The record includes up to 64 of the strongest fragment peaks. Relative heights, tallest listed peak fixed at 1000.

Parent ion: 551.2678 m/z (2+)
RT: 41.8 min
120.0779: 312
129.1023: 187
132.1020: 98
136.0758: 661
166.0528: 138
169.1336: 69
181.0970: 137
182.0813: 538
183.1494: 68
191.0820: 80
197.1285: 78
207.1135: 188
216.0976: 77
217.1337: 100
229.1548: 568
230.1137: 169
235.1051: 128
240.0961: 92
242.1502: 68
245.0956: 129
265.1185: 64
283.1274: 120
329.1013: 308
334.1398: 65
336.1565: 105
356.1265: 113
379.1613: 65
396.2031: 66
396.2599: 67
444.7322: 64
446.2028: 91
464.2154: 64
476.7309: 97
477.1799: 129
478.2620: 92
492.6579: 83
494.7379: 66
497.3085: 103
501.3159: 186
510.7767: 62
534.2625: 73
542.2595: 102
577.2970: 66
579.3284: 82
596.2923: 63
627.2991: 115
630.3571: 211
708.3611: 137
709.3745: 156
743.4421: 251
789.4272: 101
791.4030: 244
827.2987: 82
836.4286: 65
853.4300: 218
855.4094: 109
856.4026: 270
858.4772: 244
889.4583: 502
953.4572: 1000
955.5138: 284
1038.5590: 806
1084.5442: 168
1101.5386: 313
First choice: YATQLQNTY, probability 0.99
Mods: none
Elemental formula: C49H72N12O17
Precursor error: +6.5 ppm
Explained intensity: 19%
Bonds covered: 6 of 8
Order not shown by the fragments: Y1-A2, Q6-N7
Peak labels:
120.0779: 312 <unknown>
129.1023: 187 <unknown>
132.1020: 98 <unknown>
136.0758: 661 <imm(Y)>
166.0528: 138 <unknown>
169.1336: 69 <unknown>
181.0970: 137 <unknown>
182.0813: 538 <y1>
183.1494: 68 <unknown>
191.0820: 80 <unknown>
197.1285: 78 <unknown>
207.1135: 188 <a2>
216.0976: 77 <unknown>
217.1337: 100 <unknown>
229.1548: 568 <unknown>
230.1137: 169 <unknown>
235.1051: 128 <b2>
240.0961: 92 <unknown>
242.1502: 68 <unknown>
245.0956: 129 <unknown>
265.1185: 64 <y2-H2O>
283.1274: 120 <y2>
329.1013: 308 <unknown>
334.1398: 65 <unknown>
336.1565: 105 <b3>
356.1265: 113 <unknown>
379.1613: 65 <y3-H2O>
396.2031: 66 <unknown>
396.2599: 67 <unknown>
444.7322: 64 <unknown>
446.2028: 91 <b4-H2O>
464.2154: 64 <b4>
476.7309: 97 <unknown>
477.1799: 129 <unknown>
478.2620: 92 <unknown>
492.6579: 83 <unknown>
494.7379: 66 <unknown>
497.3085: 103 <unknown>
501.3159: 186 <unknown>
510.7767: 62 <unknown>
534.2625: 73 <unknown>
542.2595: 102 <precursor-H2O^2+>
577.2970: 66 <b5>
579.3284: 82 <unknown>
596.2923: 63 <unknown>
627.2991: 115 <unknown>
630.3571: 211 <unknown>
708.3611: 137 <unknown>
709.3745: 156 <unknown>
743.4421: 251 <unknown>
789.4272: 101 <unknown>
791.4030: 244 <unknown>
827.2987: 82 <unknown>
836.4286: 65 <unknown>
853.4300: 218 <unknown>
855.4094: 109 <unknown>
856.4026: 270 <unknown>
858.4772: 244 <unknown>
889.4583: 502 <unknown>
953.4572: 1000 <unknown>
955.5138: 284 <unknown>
1038.5590: 806 <unknown>
1084.5442: 168 <unknown>
1101.5386: 313 <unknown>
Apparently also in the isolation window: M(ox)PDLENRVL (2+, m/z 551.79): y1 132.1020, b2 245.0956, y4 501.3159, y5 630.3571, y6 743.4421, y8 955.5138

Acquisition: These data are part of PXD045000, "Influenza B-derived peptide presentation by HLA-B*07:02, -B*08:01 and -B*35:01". Taxon: Homo sapiens. Recorded for this sample: strain: C1R.B*35:01; material: B-lymphoblastoid cells; genotype: transfected with HLA-B*35:01; treatment: uninfected; extract: HLA class I peptides immunopurified with W6/32 antibody; fraction: pool 1. The peptides were measured without protease digestion. Instrument | Q Exactive.